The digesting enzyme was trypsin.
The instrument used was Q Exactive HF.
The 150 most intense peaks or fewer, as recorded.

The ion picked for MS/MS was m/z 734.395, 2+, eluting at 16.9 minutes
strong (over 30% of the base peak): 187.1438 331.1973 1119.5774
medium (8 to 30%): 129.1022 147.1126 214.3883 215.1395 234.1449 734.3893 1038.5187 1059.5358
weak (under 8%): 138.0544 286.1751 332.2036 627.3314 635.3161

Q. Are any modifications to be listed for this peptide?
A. None to report.

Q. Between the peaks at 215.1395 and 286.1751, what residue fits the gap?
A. gap=71.0356; residue=alanine (A); residue mass=71.0371

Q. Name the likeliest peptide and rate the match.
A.
1. TLAETHQEKVPSK (99%)

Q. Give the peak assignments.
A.
| m/z | ion |
|---|---|
| 147.11 | y1 |
| 234.14 | y2 |
| 331.20 | y3 |
| 627.33 | y11++ |
| 215.14 | b2 |
| 286.18 | b3 |
| 1038.52 | b9 |
| 129.10 | y1-H2O |
| 635.32 | b6-H2O |
| 1119.58 | b10-H2O |
| 187.14 | a2 |
| 734.39 | precursor++ |
| 332.20 | y3 iso1 |

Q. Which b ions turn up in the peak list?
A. b2, b3 and b9.

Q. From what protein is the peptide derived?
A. Uncharacterized protein (DPMN_187041, A0A9D4I8P9), residues 709 to 721.

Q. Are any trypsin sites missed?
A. The enzyme failed to cut after K9, giving a count of 1.